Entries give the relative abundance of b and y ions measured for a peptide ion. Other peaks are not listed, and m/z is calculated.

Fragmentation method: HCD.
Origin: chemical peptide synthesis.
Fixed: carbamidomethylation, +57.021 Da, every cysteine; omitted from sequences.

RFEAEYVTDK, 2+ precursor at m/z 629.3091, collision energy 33
147.1128 = 62 [y1+]
262.1397 = 56 [y2+]
304.1768 = 2 [b2+]
317.1532 = 3 [b5++]
363.1874 = 62 [y3+]
398.6848 = 5 [b6++]
433.2194 = 8 [b3+]
448.2191 = 2 [b7++]
462.2558 = 9 [y4+]
498.7429 = 8 [b8++]
504.2565 = 6 [b4+]
625.3192 = 7 [y5+]
633.2991 = 70 [b5+]
796.3624 = 100 [b6+]
825.3989 = 3 [y7+]
895.4308 = 65 [b7+]
996.4785 = 26 [b8+]
1101.5099 = 3 [y9+]
1111.5055 = 67 [b9+]

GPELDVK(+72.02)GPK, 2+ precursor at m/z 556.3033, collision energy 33
147.1128 = 8 [y1+]
155.0815 = 82 [b2+]
244.1656 = 18 [y2+]
284.1241 = 71 [b3+]
301.1870 = 58 [y3+]
397.2082 = 4 [b4+]
501.3031 = 38 [y4+]
512.2351 = 4 [b5+]
527.7926 = 26 [y9++]
600.3715 = 33 [y5+]
611.3035 = 4 [b6+]
715.3985 = 89 [y6+]
811.4196 = 1 [b7+]
828.4825 = 100 [y7+]
957.5251 = 77 [y8+]

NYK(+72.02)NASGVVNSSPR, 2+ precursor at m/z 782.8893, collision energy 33
175.1190 = 50 [y1+]
272.1717 = 100 [y2+]
278.1135 = 5 [b2+]
359.2037 = 9 [y3+]
446.2358 = 10 [y4+]
478.2296 = 37 [b3+]
560.2751 = 13 [b10++]
560.2787 = 13 [y5+]
659.3471 = 19 [y6+]
815.4370 = 15 [y8+]
902.4690 = 28 [y9+]
973.5061 = 18 [y10+]
1087.5491 = 33 [y11+]
1119.5430 = 6 [b10+]
1287.6652 = 8 [y12+]

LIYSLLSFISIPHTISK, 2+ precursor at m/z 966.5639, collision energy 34
147.1128 = 31 [y1+]
227.1754 = 30 [b2+]
347.2289 = 68 [y3+]
682.3882 = 23 [y6+]
790.4709 = 100 [b7+]
795.4723 = 16 [y7+]
882.5043 = 74 [y8+]
995.5884 = 34 [y9+]

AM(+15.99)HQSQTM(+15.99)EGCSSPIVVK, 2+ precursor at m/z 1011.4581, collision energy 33
147.1128 = 82 [y1+]
246.1812 = 60 [y2+]
345.2496 = 78 [y3+]
356.1387 = 46 [b3+]
484.1973 = 39 [b4+]
555.3865 = 100 [y5+]
571.2293 = 33 [b5+]
642.4185 = 19 [y6+]
729.4505 = 26 [y7+]

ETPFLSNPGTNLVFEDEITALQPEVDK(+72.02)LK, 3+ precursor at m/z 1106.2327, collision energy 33
147.1128 = 14 [y1+]
260.1969 = 6 [y2+]
460.3130 = 17 [y3+]
575.3399 = 17 [y4+]
674.4083 = 8 [y5+]
803.4509 = 6 [y6+]
900.5037 = 100 [y7+]
1028.5623 = 7 [y8+]
1141.6464 = 17 [y9+]
1212.6835 = 17 [y10+]
1313.7311 = 19 [y11+]
1370.6951 = 7 [b13+]

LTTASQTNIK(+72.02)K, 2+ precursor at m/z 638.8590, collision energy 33
147.1128 = 18 [y1+]
215.1390 = 33 [b2+]
316.1867 = 4 [b3+]
347.2289 = 70 [y2+]
387.2238 = 2 [b4+]
402.2347 = 2 [y6++]
445.7507 = 3 [y7++]
460.3130 = 14 [y3+]
474.2558 = 1 [b5+]
481.2693 = 1 [y8++]
531.7931 = 2 [y9++]
574.3559 = 23 [y4+]
602.3144 = 2 [b6+]
675.4036 = 50 [y5+]
803.4622 = 21 [y6+]
817.4050 = 2 [b8+]
890.4942 = 100 [y7+]
961.5313 = 62 [y8+]
1062.5790 = 75 [y9+]
1163.6266 = 20 [y10+]